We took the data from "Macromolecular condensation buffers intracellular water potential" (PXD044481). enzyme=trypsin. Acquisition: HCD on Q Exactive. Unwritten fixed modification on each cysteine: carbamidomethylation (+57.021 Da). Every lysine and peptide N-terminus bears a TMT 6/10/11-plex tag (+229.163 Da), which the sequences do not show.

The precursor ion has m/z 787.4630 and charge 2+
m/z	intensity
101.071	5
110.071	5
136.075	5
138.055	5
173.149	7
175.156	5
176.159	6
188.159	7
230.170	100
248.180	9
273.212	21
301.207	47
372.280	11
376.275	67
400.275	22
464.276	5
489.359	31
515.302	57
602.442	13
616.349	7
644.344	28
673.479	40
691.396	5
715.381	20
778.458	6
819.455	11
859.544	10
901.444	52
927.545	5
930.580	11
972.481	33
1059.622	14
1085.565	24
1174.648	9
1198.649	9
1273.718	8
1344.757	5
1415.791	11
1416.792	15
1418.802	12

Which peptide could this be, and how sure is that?
- AVDEAADALLK - 99%

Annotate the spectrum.
whole tag: 230.17
a1+: 273.21
b1+: 301.21
a2+: 372.28
y1+: 376.28
b2+: 400.28
y2+: 489.36
b3+: 515.30
y3+: 602.44
a4+: 616.35
b4+: 644.34
y4+: 673.48
b5+: 715.38
parent-H2O++: 778.46
y6+: 859.54
b7+: 901.44
y7+: 930.58
b8+: 972.48
y8+: 1059.62
b9+: 1085.57
y9+: 1174.65
b10+: 1198.65
y10+: 1273.72